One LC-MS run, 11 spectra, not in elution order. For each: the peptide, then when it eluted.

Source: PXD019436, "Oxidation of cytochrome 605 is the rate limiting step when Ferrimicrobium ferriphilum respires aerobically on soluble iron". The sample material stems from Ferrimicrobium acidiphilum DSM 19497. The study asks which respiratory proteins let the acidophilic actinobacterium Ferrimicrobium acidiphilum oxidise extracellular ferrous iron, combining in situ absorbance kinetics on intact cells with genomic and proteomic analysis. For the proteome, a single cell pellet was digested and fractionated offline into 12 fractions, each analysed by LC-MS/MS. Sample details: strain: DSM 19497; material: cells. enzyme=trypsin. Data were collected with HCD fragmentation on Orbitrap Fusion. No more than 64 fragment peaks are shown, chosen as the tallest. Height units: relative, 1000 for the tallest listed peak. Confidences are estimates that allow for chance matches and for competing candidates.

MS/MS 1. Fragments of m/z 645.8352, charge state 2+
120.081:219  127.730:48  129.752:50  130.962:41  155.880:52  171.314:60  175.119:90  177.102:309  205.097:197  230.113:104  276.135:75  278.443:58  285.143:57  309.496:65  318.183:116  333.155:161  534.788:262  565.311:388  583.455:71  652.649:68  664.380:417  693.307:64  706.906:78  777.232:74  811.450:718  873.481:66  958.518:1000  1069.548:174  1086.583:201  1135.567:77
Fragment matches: 120.081 is Imm-F | 175.119 is y1 | 177.102 is a2 | 205.097 is b2 | 276.135 is internal-FQ | 333.155 is b3 | 565.311 is y4 | 664.380 is y5 | 811.450 is y6 | 958.518 is y7 | 1069.548 is y8-NH3 | 1086.583 is y8
Leading candidate: GFQFFVNLYR
ID confidence: 99%
RT: 42.9 min

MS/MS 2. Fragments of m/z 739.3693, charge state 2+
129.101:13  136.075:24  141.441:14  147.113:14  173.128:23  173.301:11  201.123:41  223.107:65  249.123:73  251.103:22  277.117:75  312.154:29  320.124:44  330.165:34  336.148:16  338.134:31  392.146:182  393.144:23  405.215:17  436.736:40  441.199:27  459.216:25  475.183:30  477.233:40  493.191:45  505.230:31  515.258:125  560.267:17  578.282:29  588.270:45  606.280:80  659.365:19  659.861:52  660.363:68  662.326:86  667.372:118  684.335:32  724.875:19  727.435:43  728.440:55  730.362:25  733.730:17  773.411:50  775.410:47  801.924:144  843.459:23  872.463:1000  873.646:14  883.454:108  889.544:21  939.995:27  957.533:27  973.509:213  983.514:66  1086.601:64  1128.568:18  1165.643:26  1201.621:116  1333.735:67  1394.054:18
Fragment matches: 249.123 is a2 | 277.117 is b2 | 312.154 is internal-DLT-H2O | 330.165 is internal-DLT | 392.146 is b3 | 436.736 is y7 2+ | 477.233 is a4 | 505.230 is b4 | 515.258 is y4 | 578.282 is a5 | 588.270 is b5-H2O | 606.280 is b5 | 662.326 is y5 | 730.362 is parent-H2O 2+ | 775.410 is y6 | 872.463 is y7 | 973.509 is y8 | 1086.601 is y9 | 1201.621 is y10
Leading candidate: FEDLTPLFPNER
ID confidence: 99%
RT: 36.7 min

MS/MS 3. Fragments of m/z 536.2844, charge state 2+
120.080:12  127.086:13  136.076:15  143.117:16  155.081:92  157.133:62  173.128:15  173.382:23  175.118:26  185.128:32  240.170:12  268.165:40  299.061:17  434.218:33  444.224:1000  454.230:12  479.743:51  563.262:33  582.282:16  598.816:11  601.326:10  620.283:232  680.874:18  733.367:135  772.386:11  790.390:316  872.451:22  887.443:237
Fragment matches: 127.086 is internal-PG-CO | 155.081 is internal-PG | 157.133 is a2 | 175.118 is y1 | 185.128 is b2 | 268.165 is internal-PGL | 434.218 is y3 | 444.224 is y8 2+ | 454.230 is internal-PGLGE | 479.743 is y9 2+ | 563.262 is y4 | 620.283 is y5 | 733.367 is y6 | 772.386 is y7-H2O | 790.390 is y7 | 887.443 is y8
Leading candidate: LAPGLGEQMR
ID confidence: 99%
RT: 24.6 min

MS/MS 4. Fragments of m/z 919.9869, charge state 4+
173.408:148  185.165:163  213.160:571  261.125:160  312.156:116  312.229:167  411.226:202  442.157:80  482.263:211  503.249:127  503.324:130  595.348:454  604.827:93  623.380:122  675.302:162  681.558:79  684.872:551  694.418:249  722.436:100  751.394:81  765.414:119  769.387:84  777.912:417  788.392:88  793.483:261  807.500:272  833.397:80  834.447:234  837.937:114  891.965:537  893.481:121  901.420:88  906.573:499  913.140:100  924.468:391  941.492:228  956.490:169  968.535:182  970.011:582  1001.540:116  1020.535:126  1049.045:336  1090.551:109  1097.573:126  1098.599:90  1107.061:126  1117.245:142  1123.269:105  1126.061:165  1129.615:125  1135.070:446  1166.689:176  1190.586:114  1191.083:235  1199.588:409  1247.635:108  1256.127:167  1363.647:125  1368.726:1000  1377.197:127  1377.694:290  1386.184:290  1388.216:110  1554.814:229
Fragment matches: 185.165 is a2 | 213.160 is b2 | 261.125 is internal-PY | 312.156 is internal-PVD | 312.229 is b3 | 411.226 is internal-VPVD | 482.263 is internal-PVDVA | 503.249 is internal-PYIE | 503.324 is y5 | 595.348 is internal-PVDVAL | 623.380 is b6 | 675.302 is internal-PYIEGD | 684.872 is y13 2+ | 722.436 is b7 | 765.414 is y7 | 769.387 is y14-NH3 2+ | 777.912 is y14 2+ | 793.483 is b8 | 834.447 is y15 2+ | 891.965 is y16 2+ | 906.573 is b9 | 924.468 is y26 3+ | 941.492 is y17 2+ | 970.011 is y18 2+ | 1001.540 is y9 | 1020.535 is y19 2+ | 1049.045 is y20 2+ | 1126.061 is y22-H2O 2+ | 1129.615 is y10 | 1135.070 is y22 2+ | 1166.689 is b11 | 1190.586 is y23-H2O 2+ | 1191.083 is y23-NH3 2+ | 1199.588 is y23 2+ | 1247.635 is y24-NH3 2+ | 1256.127 is y24 2+ | 1368.726 is y13 | 1377.197 is y26-H2O 2+ | 1377.694 is y26-NH3 2+ | 1386.184 is y26 2+ | 1554.814 is y14
Leading candidate: LVVPVDVALPYIEGDGTGVDIWPAAQHVFDTALAK
ID confidence: 99%
RT: 53.1 min

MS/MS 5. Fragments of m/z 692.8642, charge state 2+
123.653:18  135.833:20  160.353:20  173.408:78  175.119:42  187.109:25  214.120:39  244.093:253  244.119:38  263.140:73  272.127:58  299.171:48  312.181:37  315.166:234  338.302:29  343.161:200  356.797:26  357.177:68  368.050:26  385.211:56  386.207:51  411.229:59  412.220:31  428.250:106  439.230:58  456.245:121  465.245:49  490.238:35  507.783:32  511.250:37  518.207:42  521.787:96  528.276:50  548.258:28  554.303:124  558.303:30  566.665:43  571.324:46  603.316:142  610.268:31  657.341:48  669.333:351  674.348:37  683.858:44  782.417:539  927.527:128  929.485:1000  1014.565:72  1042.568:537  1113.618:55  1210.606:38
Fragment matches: 175.119 is y1 | 244.093 is b3 | 312.181 is y2 | 315.166 is a4 | 343.161 is b4 | 385.211 is internal-GDVL | 428.250 is a5 | 456.245 is b5 | 465.245 is y7 2+ | 521.787 is y8 2+ | 554.303 is y4 | 571.324 is y9 2+ | 603.316 is b6 | 657.341 is y11 2+ | 669.333 is y5 | 683.858 is parent-H2O 2+ | 782.417 is y6 | 929.485 is y7 | 1042.568 is y8 | 1210.606 is b11
Leading candidate: AGDVLFIDEIHR
ID confidence: 99%
RT: 33.1 min

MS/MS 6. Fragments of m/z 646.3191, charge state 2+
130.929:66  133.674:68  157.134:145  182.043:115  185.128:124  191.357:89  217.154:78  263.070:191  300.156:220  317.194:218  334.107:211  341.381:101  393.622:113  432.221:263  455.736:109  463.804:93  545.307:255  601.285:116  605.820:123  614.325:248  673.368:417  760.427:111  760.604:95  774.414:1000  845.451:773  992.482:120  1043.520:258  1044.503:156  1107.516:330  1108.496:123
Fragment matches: 157.134 is a2 | 185.128 is b2 | 263.070 is internal-DM[+15.9949] | 300.156 is b3 | 317.194 is y3 | 334.107 is internal-ADM[+15.9949] | 432.221 is y4 | 545.307 is y5 | 614.325 is parent-CH4SO 2+ | 673.368 is y6 | 774.414 is y7 | 845.451 is y8 | 992.482 is y9 | 1043.520 is y10-CH4SO | 1107.516 is y10
Leading candidate: LADM[+15.9949]ATQIDAAR
ID confidence: 99%
RT: 22.1 min

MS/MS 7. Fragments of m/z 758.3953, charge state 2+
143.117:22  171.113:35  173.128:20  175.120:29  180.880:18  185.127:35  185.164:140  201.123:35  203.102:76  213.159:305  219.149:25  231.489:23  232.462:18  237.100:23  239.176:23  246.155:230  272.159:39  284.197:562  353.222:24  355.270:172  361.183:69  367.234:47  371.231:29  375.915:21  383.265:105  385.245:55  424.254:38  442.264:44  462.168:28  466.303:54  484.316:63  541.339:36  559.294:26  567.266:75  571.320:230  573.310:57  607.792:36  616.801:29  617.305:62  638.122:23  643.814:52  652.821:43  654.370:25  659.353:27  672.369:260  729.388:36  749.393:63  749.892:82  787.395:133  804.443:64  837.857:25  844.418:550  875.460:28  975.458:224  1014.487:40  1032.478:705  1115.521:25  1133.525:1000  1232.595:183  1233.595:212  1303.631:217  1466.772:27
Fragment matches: 143.117 is internal-AV-CO | 171.113 is internal-AV | 173.128 is internal-VT-CO | 175.120 is y1 | 185.127 is internal-LA | 185.164 is a2 | 201.123 is internal-VT | 213.159 is b2 | 246.155 is y2 | 272.159 is internal-AVT | 284.197 is b3 | 355.270 is a4 | 361.183 is y3 | 383.265 is b4 | 385.245 is internal-LAVT | 466.303 is b5-H2O | 484.316 is b5 | 541.339 is b6 | 567.266 is y11 2+ | 571.320 is y5 | 607.792 is y12-H2O 2+ | 616.801 is y12 2+ | 654.370 is b7-H2O | 672.369 is b7 | 729.388 is b8 | 749.393 is parent-H2O 2+ | 749.892 is parent-H2O 2+ isotope | 787.395 is y7 | 844.418 is b9 | 975.458 is y9 | 1032.478 is y10 | 1115.521 is y11-H2O | 1133.525 is y11 | 1232.595 is y12 | 1233.595 is y12 isotope | 1303.631 is y13
Leading candidate: VLAVTGMGDTPIDAR
ID confidence: 99%
RT: 31.2 min

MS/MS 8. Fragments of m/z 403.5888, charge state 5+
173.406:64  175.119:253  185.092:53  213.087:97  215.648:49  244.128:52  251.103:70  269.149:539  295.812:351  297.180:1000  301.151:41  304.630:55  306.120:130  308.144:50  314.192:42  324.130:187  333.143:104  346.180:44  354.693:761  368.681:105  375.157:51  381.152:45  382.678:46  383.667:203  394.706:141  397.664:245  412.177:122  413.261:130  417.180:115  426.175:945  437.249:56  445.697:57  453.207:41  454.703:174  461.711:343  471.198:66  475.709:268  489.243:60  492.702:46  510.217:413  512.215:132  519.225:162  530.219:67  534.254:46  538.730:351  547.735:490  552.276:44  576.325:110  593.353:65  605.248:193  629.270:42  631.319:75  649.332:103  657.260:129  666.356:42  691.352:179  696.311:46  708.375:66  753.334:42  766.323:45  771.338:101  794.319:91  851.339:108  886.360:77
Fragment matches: 175.119 is y1 | 185.092 is internal-DP-CO | 213.087 is internal-DP | 215.648 is y3 2+ | 244.128 is internal-GVS | 269.149 is y6 3+ | 297.180 is y4 2+ | 301.151 is internal-GVSG | 306.120 is b3-H2O | 314.192 is y2-NH3 | 324.130 is b3 | 346.180 is y5-NH3 2+ | 354.693 is y5 2+ | 381.152 is b4 | 394.706 is y6-NH3 2+ | 397.664 is b7 2+ | 413.261 is y3-NH3 | 426.175 is b8 2+ | 471.198 is internal-HGEF | 475.709 is b9 2+ | 489.243 is y8 2+ | 510.217 is b10-H2O 2+ | 519.225 is b10 2+ | 538.730 is b11-H2O 2+ | 547.735 is b11 2+ | 576.325 is y4-NH3 | 593.353 is y4 | 605.248 is b12 2+ | 629.270 is a6 | 631.319 is internal-PDYVR | 657.260 is b6 | 691.352 is y5-NH3 | 708.375 is y5 | 766.323 is a7 | 794.319 is b7 | 851.339 is b8
Leading candidate: GEHGEFHGVSGDPDYVRR
ID confidence: 99%
RT: 22.1 min

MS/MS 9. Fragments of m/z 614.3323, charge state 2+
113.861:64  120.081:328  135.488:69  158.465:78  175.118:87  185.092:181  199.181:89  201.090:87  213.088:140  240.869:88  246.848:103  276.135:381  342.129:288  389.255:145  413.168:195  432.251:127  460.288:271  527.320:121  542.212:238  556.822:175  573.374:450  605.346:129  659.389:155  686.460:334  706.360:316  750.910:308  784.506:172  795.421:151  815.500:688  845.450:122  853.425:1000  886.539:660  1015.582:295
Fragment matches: 175.118 is y1 | 185.092 is a2 | 213.088 is b2 | 342.129 is b3 | 389.255 is y3 | 413.168 is b4 | 460.288 is y4 | 542.212 is b5 | 556.822 is y10 2+ | 573.374 is y5 | 686.460 is y6 | 815.500 is y7 | 886.539 is y8 | 1015.582 is y9
Leading candidate: DPEAEIIATLR
ID confidence: 99%
RT: 39.8 min

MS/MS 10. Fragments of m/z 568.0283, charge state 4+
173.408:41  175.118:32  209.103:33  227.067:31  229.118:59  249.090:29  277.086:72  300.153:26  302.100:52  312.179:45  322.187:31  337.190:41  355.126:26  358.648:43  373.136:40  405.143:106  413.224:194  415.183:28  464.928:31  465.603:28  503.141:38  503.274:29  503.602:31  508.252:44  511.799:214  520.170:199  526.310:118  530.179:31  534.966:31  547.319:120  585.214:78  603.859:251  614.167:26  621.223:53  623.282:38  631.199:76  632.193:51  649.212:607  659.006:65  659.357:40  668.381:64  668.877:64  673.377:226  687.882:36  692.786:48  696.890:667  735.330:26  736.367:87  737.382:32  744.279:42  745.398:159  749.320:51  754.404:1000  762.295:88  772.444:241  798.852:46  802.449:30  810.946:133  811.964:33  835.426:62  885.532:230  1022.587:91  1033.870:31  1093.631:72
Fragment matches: 175.118 is y1 | 209.103 is internal-AH | 229.118 is internal-LD | 249.090 is a2 | 277.086 is b2 | 300.153 is internal-GEL | 302.100 is internal-DGE | 312.179 is y2 | 322.187 is internal-LAH | 337.190 is y5 2+ | 355.126 is internal-EQD-H2O | 373.136 is internal-EQD | 405.143 is b3 | 413.224 is y3 | 415.183 is internal-ELDG | 464.928 is y12 3+ | 503.141 is b4-NH3 | 503.274 is y13 3+ | 511.799 is y8 2+ | 520.170 is b4 | 526.310 is y4 | 547.319 is y9 2+ | 585.214 is b5-CH4SO | 603.859 is y10 2+ | 631.199 is b5-H2O | 632.193 is b5-NH3 | 649.212 is b5 | 668.381 is y11 2+ | 668.877 is y11 2+ isotope | 673.377 is y5 | 687.882 is y12-H2O 2+ | 692.786 is b12 2+ | 696.890 is y12 2+ | 744.279 is b6-H2O | 745.398 is y13-H2O 2+ | 749.320 is b13 2+ | 754.404 is y13 2+ | 762.295 is b6 | 772.444 is y6 | 810.946 is y14 2+ | 885.532 is y7 | 1022.587 is y8 | 1093.631 is y9
Leading candidate: M[+15.9949]EQDELDGELAHLVFLTHR
ID confidence: 99%
RT: 38.6 min

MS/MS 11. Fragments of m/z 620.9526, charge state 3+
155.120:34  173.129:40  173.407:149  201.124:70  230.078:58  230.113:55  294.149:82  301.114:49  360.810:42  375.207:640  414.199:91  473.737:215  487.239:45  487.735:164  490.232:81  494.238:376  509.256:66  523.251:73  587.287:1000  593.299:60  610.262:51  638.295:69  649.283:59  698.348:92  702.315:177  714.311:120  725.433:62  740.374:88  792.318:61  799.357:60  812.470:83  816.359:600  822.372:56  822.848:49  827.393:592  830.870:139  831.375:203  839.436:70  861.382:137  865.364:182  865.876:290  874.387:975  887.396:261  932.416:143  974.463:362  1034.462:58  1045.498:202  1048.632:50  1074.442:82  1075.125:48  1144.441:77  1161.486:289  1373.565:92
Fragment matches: 173.129 is a2 | 201.124 is b2 | 230.078 is internal-ND | 294.149 is y5 2+ | 301.114 is internal-AND | 375.207 is y3 | 414.199 is b7 2+ | 487.735 is b8 2+ | 490.232 is y4 | 523.251 is b9 2+ | 587.287 is y5 | 698.348 is b6 | 702.315 is y6 | 816.359 is y7 | 827.393 is b7 | 830.870 is y14 2+ | 831.375 is y14 2+ isotope | 865.876 is y15-NH3 2+ | 874.387 is y15 2+ | 887.396 is y8 | 974.463 is b8 | 1034.462 is y9 | 1045.498 is b9
Leading candidate: ISDRPEEFANDPDPMK
ID confidence: 99%
RT: 27.7 min